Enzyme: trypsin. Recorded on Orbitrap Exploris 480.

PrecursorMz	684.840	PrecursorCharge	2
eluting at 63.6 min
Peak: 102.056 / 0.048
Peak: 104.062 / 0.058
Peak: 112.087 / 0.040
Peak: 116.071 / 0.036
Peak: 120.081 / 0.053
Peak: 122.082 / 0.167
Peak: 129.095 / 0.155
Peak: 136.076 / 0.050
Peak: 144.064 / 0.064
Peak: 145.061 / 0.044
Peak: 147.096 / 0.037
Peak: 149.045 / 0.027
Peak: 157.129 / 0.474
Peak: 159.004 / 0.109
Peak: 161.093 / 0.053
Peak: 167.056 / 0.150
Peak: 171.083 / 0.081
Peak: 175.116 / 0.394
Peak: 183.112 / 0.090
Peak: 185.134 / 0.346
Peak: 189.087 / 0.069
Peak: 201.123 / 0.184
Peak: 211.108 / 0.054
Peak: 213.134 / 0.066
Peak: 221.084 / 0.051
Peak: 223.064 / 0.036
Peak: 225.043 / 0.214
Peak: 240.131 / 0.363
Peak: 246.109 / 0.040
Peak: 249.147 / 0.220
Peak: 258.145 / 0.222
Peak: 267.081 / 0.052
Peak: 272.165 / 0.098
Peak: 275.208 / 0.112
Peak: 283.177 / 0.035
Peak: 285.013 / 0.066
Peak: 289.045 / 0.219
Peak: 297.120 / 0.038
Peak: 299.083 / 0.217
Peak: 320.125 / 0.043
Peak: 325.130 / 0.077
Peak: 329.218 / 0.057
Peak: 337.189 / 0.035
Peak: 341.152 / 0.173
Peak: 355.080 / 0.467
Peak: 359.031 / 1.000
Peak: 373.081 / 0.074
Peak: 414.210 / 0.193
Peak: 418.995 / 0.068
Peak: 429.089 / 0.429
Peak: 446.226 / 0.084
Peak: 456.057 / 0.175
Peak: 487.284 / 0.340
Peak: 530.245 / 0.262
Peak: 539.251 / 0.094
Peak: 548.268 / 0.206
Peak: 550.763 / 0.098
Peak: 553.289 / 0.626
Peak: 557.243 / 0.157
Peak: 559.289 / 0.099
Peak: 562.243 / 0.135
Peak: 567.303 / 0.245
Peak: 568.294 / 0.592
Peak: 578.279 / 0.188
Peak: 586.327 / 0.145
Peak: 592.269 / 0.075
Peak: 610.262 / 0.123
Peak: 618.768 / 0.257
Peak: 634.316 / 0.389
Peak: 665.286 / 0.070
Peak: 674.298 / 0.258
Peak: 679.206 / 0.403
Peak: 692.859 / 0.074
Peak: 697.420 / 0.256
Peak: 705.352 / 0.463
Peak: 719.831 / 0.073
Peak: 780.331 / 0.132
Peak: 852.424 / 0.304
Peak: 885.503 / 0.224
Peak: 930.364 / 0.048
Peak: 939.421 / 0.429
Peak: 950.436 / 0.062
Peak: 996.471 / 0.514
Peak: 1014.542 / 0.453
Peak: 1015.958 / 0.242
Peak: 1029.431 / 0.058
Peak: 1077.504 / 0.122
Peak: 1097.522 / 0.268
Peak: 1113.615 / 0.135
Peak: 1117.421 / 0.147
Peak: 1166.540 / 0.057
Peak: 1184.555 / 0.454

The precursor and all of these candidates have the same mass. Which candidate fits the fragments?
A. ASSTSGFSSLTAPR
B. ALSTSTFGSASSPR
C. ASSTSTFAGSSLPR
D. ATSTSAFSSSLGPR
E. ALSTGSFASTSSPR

ALSTGSFASTSSPR, labeled E.

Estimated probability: 99%
Assigned peaks:
| m/z | ion |
|---|---|
| 175.116 | y(1) |
| 634.316 | y(6) |
| 705.352 | y(7) |
| 852.424 | y(8) |
| 996.471 | y(10) |
| 1184.555 | y(12) |
| 272.165 | b(3) |
| 1097.522 | b(12) |
| 1166.540 | y(12)-18 |
| 112.087 | immonium R-17 |
| 120.081 | immonium F |